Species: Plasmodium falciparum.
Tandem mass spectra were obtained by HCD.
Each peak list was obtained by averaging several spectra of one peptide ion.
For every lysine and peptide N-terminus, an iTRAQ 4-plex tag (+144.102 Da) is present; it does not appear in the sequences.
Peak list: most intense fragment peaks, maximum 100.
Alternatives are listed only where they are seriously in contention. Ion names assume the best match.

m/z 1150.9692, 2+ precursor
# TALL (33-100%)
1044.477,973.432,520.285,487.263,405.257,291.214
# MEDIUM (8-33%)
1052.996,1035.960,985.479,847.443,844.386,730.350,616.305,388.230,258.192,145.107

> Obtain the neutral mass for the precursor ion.
2299.924 Da, obtained as 2 × (m/z − 1.00728).

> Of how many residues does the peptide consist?
Its length is 16 residues.

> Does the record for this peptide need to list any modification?
The answer is yes: phosphorylation on S9 and phosphorylation on S10.

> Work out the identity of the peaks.
291.214 (y1+); 405.257 (y2+); 520.285 (y3+); 847.443 (y6+); 258.192 (b1+); 487.263 (b3+); 616.305 (b4+); 730.350 (b5+); 844.386 (b6+); 973.432 (b7+); 388.230 (y2-NH3+); 145.107 (tag ion)

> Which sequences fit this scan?
1) LNDENNEFS[Phospho]S[Phospho]NNVDNK (0.99)

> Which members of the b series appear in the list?
b1, b3, b4, b5, b6 and b7.

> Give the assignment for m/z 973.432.
The signal at m/z 973.432 is annotated b7+: the first 7 residues (LNDENNE), charge 1+.

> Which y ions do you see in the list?
y1, y2, y3 and y6.